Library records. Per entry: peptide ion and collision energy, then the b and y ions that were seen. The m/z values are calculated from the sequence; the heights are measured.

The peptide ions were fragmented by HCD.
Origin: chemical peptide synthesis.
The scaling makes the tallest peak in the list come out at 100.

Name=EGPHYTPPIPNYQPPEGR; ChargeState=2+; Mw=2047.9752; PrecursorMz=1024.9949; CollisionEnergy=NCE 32
175.119 / 3 "y1"
232.140 / 6 "y2"
421.183 / 11 "b4"
458.236 / 3 "y4"
555.289 / 26 "y5"
584.246 / 23 "b5"
682.852 / 10 "y12^2"
683.347 / 8 "y6"
685.294 / 30 "b6"
846.410 / 2 "y7"
960.453 / 4 "y8"
992.484 / 4 "b9"
1057.506 / 27 "y9"
1267.643 / 12 "y11"
1364.696 / 100 "y12"
1465.743 / 31 "y13"
1494.701 / 2 "b13"
1628.807 / 10 "y14"
1765.866 / 2 "y15"
$$$$

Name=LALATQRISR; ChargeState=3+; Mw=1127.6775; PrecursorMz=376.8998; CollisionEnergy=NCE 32
175.119 / 13 "y1"
185.128 / 28 "b2"
262.151 / 5 "y2"
375.235 / 6 "y3"
380.725 / 8 "y6^2"
416.243 / 46 "y7^2"
472.785 / 100 "y8^2"
508.304 / 93 "y9^2"
831.480 / 2 "y7"
$$$$

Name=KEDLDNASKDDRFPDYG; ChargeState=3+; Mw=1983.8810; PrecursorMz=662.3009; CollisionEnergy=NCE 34
239.103 / 65 "y2"
258.145 / 19 "b2"
354.130 / 5 "y3"
358.167 / 8 "b6^2"
373.172 / 24 "b3"
393.685 / 3 "b7^2"
451.182 / 46 "y4"
486.256 / 14 "b4"
556.754 / 14 "y9^2"
598.251 / 16 "y5"
600.270 / 11 "y10^2"
601.283 / 46 "b5"
635.789 / 8 "y11^2"
692.810 / 27 "y12^2"
694.326 / 11 "b12^2"
715.326 / 30 "b6"
750.323 / 19 "y13^2"
754.352 / 46 "y6"
767.860 / 8 "b13^2"
786.363 / 19 "b7"
806.866 / 16 "y14^2"
864.379 / 30 "y15^2"
869.379 / 70 "y7"
873.395 / 8 "b8"
873.900 / 38 "b15^2"
928.900 / 32 "y16^2"
984.406 / 100 "y8"
1112.501 / 32 "y9"
1199.533 / 41 "y10"
1270.570 / 11 "y11"
1384.613 / 5 "y12"
$$$$

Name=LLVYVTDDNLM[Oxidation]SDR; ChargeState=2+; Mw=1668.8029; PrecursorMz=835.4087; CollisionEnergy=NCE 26
175.119 / 4 "y1"
227.175 / 72 "b2"
290.146 / 2 "y2"
326.244 / 42 "b3"
377.178 / 8 "y3"
489.307 / 25 "b4"
524.213 / 7 "y4"
541.725 / 3 "y9^2"
588.376 / 13 "b5"
591.259 / 5 "y10^2"
637.297 / 4 "y5"
672.790 / 10 "y11^2"
689.423 / 3 "b6"
722.325 / 10 "y12^2"
751.340 / 9 "y6"
866.367 / 13 "y7"
981.394 / 30 "y8"
1082.442 / 100 "y9"
1181.510 / 47 "y10"
1344.574 / 39 "y11"
1443.642 / 10 "y12"
$$$$

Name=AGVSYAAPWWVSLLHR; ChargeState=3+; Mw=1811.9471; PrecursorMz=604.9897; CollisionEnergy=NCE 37
129.066 / 12 "b2"
175.119 / 35 "y1"
228.134 / 19 "b3"
312.178 / 21 "y2"
315.166 / 9 "b4"
425.262 / 21 "y3"
455.767 / 2 "y7^2"
478.230 / 2 "b5"
538.346 / 17 "y4"
548.806 / 10 "y8^2"
597.333 / 37 "y9^2"
620.304 / 2 "b7"
625.378 / 98 "y5"
632.851 / 6 "y10^2"
724.446 / 85 "y6"
903.436 / 1 "b9"
910.526 / 100 "y7"
1096.605 / 28 "y8"
1193.658 / 69 "y9"
1264.695 / 8 "y10"
1335.732 / 5 "y11"
$$$$

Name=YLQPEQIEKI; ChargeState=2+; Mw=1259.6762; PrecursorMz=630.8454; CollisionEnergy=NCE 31
132.102 / 3 "y1"
260.197 / 17 "y2"
277.155 / 31 "b2"
389.239 / 8 "y3"
405.213 / 13 "b3"
428.742 / 4 "y7^2"
502.324 / 7 "y4"
630.382 / 11 "y5"
759.425 / 5 "y6"
856.477 / 100 "y7"
984.536 / 13 "y8"
1097.620 / 2 "y9"
$$$$

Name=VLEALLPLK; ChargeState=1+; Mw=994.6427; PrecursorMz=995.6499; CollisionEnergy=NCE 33
147.113 / 11 "y1"
213.160 / 13 "b2"
260.197 / 7 "y2"
342.202 / 15 "b3"
357.250 / 100 "y3"
413.239 / 57 "b4"
470.334 / 26 "y4"
526.324 / 56 "b5"
583.418 / 5 "y5"
639.408 / 12 "b6"
654.455 / 7 "y6"
736.460 / 3 "b7"
783.497 / 2 "y7"
$$$$